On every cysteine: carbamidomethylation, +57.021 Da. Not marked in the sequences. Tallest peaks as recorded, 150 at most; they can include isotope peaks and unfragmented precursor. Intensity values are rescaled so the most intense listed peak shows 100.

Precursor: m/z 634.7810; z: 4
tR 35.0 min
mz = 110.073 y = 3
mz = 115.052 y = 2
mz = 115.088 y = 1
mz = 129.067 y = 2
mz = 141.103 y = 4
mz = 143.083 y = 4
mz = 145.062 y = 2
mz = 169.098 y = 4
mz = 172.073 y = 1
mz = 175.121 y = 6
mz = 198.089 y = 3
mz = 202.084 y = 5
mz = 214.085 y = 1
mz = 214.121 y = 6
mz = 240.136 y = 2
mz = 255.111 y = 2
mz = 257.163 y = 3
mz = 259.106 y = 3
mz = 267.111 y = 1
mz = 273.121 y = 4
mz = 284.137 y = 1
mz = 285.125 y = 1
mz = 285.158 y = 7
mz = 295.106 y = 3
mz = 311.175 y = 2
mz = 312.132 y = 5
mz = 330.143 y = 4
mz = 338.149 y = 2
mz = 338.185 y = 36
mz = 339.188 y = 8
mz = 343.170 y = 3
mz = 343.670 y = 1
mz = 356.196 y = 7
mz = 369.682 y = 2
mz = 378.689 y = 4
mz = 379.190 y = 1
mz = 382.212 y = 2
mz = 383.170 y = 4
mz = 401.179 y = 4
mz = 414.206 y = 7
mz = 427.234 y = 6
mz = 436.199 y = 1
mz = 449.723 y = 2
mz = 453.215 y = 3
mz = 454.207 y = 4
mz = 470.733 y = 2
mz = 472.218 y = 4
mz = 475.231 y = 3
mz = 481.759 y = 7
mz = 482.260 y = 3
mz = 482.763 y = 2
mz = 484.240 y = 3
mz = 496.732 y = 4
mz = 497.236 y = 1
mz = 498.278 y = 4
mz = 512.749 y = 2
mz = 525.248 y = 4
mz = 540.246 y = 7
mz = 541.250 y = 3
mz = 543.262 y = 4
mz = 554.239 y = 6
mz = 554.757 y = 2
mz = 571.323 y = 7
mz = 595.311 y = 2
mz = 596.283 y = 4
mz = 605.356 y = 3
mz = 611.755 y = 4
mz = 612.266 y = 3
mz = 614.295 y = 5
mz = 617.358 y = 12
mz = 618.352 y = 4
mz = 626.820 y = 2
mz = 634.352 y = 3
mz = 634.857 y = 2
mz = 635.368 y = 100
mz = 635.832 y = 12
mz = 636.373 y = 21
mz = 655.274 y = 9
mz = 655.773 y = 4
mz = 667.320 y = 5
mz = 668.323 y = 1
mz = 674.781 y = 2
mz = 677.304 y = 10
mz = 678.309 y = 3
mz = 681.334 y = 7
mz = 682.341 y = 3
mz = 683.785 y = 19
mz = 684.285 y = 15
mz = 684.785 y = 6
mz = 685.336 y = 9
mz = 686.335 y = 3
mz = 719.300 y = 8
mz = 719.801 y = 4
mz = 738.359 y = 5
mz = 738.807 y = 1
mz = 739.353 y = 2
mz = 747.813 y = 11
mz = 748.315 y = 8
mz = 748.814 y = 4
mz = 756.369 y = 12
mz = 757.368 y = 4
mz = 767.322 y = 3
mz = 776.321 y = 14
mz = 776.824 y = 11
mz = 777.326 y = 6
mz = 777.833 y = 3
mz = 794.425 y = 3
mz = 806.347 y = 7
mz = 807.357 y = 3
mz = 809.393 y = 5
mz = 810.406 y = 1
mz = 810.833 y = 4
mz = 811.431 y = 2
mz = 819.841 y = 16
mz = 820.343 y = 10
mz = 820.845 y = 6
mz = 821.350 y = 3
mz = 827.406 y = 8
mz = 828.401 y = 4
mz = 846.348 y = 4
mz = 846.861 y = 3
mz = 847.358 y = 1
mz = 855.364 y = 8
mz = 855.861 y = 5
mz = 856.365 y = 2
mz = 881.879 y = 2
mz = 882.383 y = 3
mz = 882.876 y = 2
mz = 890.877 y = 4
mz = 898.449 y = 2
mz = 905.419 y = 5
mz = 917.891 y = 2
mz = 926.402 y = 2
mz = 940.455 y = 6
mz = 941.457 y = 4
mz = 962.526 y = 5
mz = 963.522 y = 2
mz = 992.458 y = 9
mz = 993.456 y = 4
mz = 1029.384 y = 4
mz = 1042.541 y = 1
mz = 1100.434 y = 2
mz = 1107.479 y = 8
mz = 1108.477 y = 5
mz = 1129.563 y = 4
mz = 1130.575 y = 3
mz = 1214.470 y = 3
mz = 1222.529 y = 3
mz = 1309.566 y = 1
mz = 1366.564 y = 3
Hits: {"GGGSAAAAAAAAASGGAGSDN(+0.98)SVEHSDYR": "99%"}
Mods: deamidation on N21
Formula: C100H154N34O44
Calculated monoisotopic mass: 2535.0858 Da
Error: +3.6 ppm
Share of listed intensity explained: 59%
Taxon: Homo sapiens
Precursor neutral mass: 2535.095 Da
Stretches of unproven order: none
Annotation: 175.12 -> y1; 338.19 -> y2; 453.22 -> y3; 540.25 -> y4; 677.30 -> y5; 806.35 -> y6; 905.42 -> y7; 992.46 -> y8; 496.73 -> y8^2; 1107.48 -> y9; 554.24 -> y9^2; 611.76 -> y10^2; 655.27 -> y11^2; 1366.56 -> y12; 683.79 -> y12^2; 719.30 -> y13^2; 747.81 -> y14^2; 776.32 -> y15^2; 819.84 -> y16^2; 855.36 -> y17^2; 890.88 -> y18^2; 926.40 -> y19^2; 115.05 -> b2; 172.07 -> b3; 259.11 -> b4; 330.14 -> b5; 401.18 -> b6; 472.22 -> b7; 543.26 -> b8; 614.30 -> b9; 685.34 -> b10; 756.37 -> b11; 827.41 -> b12; 898.45 -> b13; 674.78 -> y12-18^2; 738.81 -> y14-18^2; 767.32 -> y15-18^2; 810.83 -> y16-18^2; 846.35 -> y17-18^2; 846.86 -> y17-17^2; 881.88 -> y18-18^2; 917.89 -> y19-17^2; 312.13 -> b5-18; 383.17 -> b6-18; 454.21 -> b7-18; 525.25 -> b8-18; 596.28 -> b9-18; 667.32 -> b10-18; 738.36 -> b11-18; 809.39 -> b12-18; 115.09 -> int(AA-28); 129.07 -> int(GA); 143.08 -> int(AA); 145.06 -> int(GS); 202.08 -> int(GGS); 214.12 -> int(AAA); 267.11 -> int(EH); 273.12 -> int(GGSA); 285.16 -> int(AAAA); 110.07 -> immonium H; 339.19 -> y2 M+1; 497.24 -> y8^2 M+1; 541.25 -> y4 M+1; 655.77 -> y11^2 M+1; 668.32 -> b10-18 M+1; 678.31 -> y5 M+1; 684.29 -> y12^2 M+1; 684.79 -> y12^2 M+2; 686.34 -> b10 M+1; 719.80 -> y13^2 M+1; 748.32 -> y14^2 M+1; 748.81 -> y14^2 M+2; 757.37 -> b11 M+1; 776.82 -> y15^2 M+1; 777.33 -> y15^2 M+2; 777.83 -> y15^2 M+3; 807.36 -> y6 M+1; 820.34 -> y16^2 M+1; 820.85 -> y16^2 M+2; 821.35 -> y16^2 M+3; 847.36 -> y17-17^2 M+1; 855.86 -> y17^2 M+1; 856.37 -> y17^2 M+2; 882.38 -> y18-18^2 M+1; 993.46 -> y8 M+1; 1108.48 -> y9 M+1

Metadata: Source organism: Homo sapiens. Proteolytic enzyme: trypsin. MS2 fragmentation method: HCD.